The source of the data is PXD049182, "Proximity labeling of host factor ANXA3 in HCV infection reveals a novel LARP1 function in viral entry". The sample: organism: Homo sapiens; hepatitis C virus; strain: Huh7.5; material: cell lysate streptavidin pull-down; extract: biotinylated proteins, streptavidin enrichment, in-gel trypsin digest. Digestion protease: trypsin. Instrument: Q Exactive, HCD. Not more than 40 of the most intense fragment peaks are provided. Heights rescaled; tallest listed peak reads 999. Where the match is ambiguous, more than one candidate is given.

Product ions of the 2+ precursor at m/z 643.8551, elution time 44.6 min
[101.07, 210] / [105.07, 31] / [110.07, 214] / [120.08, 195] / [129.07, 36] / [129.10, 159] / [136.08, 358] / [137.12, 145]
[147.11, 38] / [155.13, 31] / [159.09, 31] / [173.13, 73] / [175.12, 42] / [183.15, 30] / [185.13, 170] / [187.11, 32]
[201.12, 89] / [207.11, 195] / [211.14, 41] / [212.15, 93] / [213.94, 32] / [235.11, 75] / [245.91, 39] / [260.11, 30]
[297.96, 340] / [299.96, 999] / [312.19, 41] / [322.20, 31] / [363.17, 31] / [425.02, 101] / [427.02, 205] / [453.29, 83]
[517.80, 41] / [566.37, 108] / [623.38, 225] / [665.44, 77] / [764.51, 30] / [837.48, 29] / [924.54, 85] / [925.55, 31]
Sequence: AYQC[Carbamidomethyl]VVLLQGK[Label:13C(6)15N(2)]
Probability: 0.99
Alternatives: none close
Modifications: carbamidomethylation on C4 and a heavy SILAC label on K11 | Monoisotopic mass: 1285.6944 Da | Precursor mass error: +1.0 ppm | Matched intensity: 32% | Bond coverage: 8 of 10 | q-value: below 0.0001 | Protein: Arginine--tRNA ligase, cytoplasmic (RARS1, P54136) | Location: 290-300
Explained peaks:
[101.07, 210] imm(Q) / [105.07, 31] unknown / [110.07, 214] unknown / [120.08, 195] unknown / [129.07, 36] unknown / [129.10, 159] unknown / [136.08, 358] imm(Y) / [137.12, 145] y1-H2O
[147.11, 38] unknown / [155.13, 31] y1 / [159.09, 31] unknown / [173.13, 73] unknown / [175.12, 42] unknown / [183.15, 30] unknown / [185.13, 170] unknown / [187.11, 32] unknown
[201.12, 89] unknown / [207.11, 195] a2 / [211.14, 41] unknown / [212.15, 93] y2 / [213.94, 32] unknown / [235.11, 75] b2 / [245.91, 39] unknown / [260.11, 30] unknown
[297.96, 340] unknown / [299.96, 999] unknown / [312.19, 41] unknown / [322.20, 31] y3-H2O / [363.17, 31] b3 / [425.02, 101] unknown / [427.02, 205] unknown / [453.29, 83] y4
[517.80, 41] unknown / [566.37, 108] y5 / [623.38, 225] unknown / [665.44, 77] y6 / [764.51, 30] y7 / [837.48, 29] unknown / [924.54, 85] y8 / [925.55, 31] unknown